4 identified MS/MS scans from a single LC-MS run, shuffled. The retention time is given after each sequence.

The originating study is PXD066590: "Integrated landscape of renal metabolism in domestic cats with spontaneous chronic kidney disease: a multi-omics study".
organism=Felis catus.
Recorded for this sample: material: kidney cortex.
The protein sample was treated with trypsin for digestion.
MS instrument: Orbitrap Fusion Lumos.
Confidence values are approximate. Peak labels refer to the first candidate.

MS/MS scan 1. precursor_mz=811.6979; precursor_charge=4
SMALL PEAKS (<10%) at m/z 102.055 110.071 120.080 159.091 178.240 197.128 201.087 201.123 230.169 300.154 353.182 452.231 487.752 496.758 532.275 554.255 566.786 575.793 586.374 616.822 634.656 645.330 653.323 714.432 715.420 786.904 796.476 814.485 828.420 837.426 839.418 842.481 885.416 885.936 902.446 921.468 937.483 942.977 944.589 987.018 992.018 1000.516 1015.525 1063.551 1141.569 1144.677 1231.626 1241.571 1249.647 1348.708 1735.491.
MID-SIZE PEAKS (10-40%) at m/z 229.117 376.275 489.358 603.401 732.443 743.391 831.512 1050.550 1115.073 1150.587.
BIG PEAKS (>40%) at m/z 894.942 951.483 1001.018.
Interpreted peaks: 376.275 = y1 +K(tmt); 489.358 = y2 +L; 603.401 = y3 +N; 732.443 = y4 +E; 831.512 = y5 +V; 944.589 = y6 +I; 1144.677 = y8 +EA; 921.468 = b7; 1063.551 = b9 +AA; 1249.647 = b11 +SV; 1348.708 = b12 +V; 743.391 = b13 2+ +H; 786.904 = b14 2+ +S; 837.426 = b15 2+ +T; 894.942 = b16 2+ +D; 951.483 = b17 2+ +L; 1001.018 = b18 2+ +V; 1050.550 = b19 2+ +V; 1115.073 = b20 2+ +E; 586.374 = y3-NH3; 714.432 = y4-H2O; 715.420 = y4-NH3; 814.485 = y5-NH3; 1231.626 = b11-H2O; 828.420 = b15-H2O 2+; 885.936 = b16-H2O 2+; 992.018 = b18-H2O 2+; 201.087 = EA internal; 201.123 = IS internal; 229.117 = DL internal; 300.154 = VEA internal; 102.055 = imm(E); 110.071 = imm(H); 230.169 = tag ion
Hits:
1) (tmt)-SISTSTDAASVVHSTDLVVEAIVENLK(tmt) [0.99]
Eluted at 163.2 min

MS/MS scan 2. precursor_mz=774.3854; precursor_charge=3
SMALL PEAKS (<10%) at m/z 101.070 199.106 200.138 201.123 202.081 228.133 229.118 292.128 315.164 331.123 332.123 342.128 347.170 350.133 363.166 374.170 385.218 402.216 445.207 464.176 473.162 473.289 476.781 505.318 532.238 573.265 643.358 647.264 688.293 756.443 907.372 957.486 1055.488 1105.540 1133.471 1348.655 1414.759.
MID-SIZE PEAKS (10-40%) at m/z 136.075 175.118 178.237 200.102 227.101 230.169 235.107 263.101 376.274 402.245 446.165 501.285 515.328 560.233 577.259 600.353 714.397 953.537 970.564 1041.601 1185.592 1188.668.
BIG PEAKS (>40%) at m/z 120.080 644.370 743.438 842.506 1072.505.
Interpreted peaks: 175.118 = y1 +R; 402.245 = y3 +NL; 515.328 = y4 +L; 644.370 = y5 +E; 743.438 = y6 +V; 842.506 = y7 +V; 970.564 = y8 +Q; 1041.601 = y9 +A; 1188.668 = y10 +F; 1414.759 = y12 +PE; 263.101 = b2 +DF; 350.133 = b3 +S; 464.176 = b4 +N; 577.259 = b5 +L; 907.372 = b8 +SQD; 1133.471 = b10 +PE; 385.218 = y3-NH3; 953.537 = y8-NH3; 476.781 = y8-H2O 2+; 332.123 = b3-H2O; 446.165 = b4-H2O; 560.233 = b5-NH3; 647.264 = b6-NH3; 235.107 = a2; 199.106 = PE-CO internal; 200.102 = AQ internal; 200.138 = NL-CO internal; 201.123 = LS internal; 202.081 = SN internal; 227.101 = PE internal; 228.133 = NL internal; 229.118 = VE internal; 315.164 = SNL internal; 331.123 = SQD internal; 342.128 = DPE internal; 347.170 = FAQ internal; 374.170 = PEF internal; 445.207 = PEFA internal; 573.265 = PEFAQ internal; 101.070 = imm(Q); 120.080 = imm(F)
Hits:
1) DFSNLSQDPEFAQVVELNLR [0.99]
Eluted at 154.2 min

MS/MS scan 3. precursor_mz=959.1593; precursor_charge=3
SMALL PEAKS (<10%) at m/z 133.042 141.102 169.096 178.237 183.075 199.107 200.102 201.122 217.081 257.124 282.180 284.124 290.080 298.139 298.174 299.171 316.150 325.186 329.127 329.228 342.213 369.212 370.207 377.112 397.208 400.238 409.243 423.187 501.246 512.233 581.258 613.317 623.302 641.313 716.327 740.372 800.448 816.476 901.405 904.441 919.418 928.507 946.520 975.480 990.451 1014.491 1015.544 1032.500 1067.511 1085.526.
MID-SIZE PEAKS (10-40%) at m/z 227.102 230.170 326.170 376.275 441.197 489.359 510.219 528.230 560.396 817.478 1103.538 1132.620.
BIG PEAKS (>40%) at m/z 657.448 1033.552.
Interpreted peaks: 376.275 = y1 +K(tmt); 489.359 = y2 +L; 560.396 = y3 +A; 657.448 = y4 +P; 329.228 = y4 2+; 817.478 = y5 +C(cam); 409.243 = y5 2+; 946.520 = y6 +E; 1033.552 = y7 +S; 1132.620 = y8 +V; 200.102 = b2 +AQ; 257.124 = b3 +G; 370.207 = b4 +I; 501.246 = b5 +M; 919.418 = b9; 1032.500 = b10 +L; 1103.538 = b11 +A; 800.448 = y5-NH3; 928.507 = y6-H2O; 1015.544 = y7-H2O; 183.075 = b2-NH3; 901.405 = b9-H2O; 1014.491 = b10-H2O; 1085.526 = b11-H2O; 342.213 = a4; 141.102 = AP-CO internal; 169.096 = AP internal; 199.107 = PE-CO internal; 201.122 = SL internal; 217.081 = TD internal; 227.102 = PE internal; 282.180 = LAP internal; 290.080 = EC(cam) internal; 298.139 = APE internal; 299.171 = QGI internal; 316.150 = DSL internal; 326.170 = PEV internal; 329.127 = C(cam)PA internal; 377.112 = SEC(cam) internal; 397.208 = APEV internal; 441.197 = PEVD internal; 528.230 = PEVDS internal; 641.313 = PEVDSL internal; 133.042 = imm(C(cam)); 230.170 = tag ion
Hits:
1) AQGIMTTDTLAPEVDSLVSEC(cam)PALK(tmt) [0.99]
Eluted at 149.0 min

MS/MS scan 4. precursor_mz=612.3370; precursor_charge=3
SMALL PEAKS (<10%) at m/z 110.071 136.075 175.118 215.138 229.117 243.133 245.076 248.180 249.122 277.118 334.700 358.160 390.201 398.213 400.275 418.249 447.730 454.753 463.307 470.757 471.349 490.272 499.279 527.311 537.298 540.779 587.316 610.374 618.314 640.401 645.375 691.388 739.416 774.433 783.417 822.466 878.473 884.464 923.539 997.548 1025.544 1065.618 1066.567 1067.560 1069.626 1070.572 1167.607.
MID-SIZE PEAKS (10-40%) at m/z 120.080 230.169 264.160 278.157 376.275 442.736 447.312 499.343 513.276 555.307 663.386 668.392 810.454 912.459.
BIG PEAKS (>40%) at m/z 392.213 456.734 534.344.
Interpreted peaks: 376.275 = y1 +K(tmt); 447.312 = y2 +A; 534.344 = y3 +S; 663.386 = y4 +E; 810.454 = y5 +F; 923.539 = y6 +L; 1167.607 = y8 +DE; 418.249 = b2 +(tmt)-TS; 555.307 = b3 +H; 278.157 = b3 2+; 668.392 = b4 +I; 334.700 = b4 2+; 783.417 = b5 +D; 392.213 = b5 2+; 912.459 = b6 +E; 456.734 = b6 2+; 1025.544 = b7 +L; 513.276 = b7 2+; 645.375 = y4-H2O; 537.298 = b3-H2O; 447.730 = b6-H2O 2+; 527.311 = a3; 884.464 = a6; 997.548 = a7; 215.138 = EL-CO internal; 229.117 = ID internal; 243.133 = EL internal; 245.076 = DE internal; 249.122 = FE-CO internal; 277.118 = FE internal; 358.160 = IDE internal; 390.201 = ELF internal; 110.071 = imm(H); 120.080 = imm(F); 230.169 = tag ion
Hits:
1) (tmt)-TSHIDELFESAK(tmt) [0.99]
Eluted at 92.6 min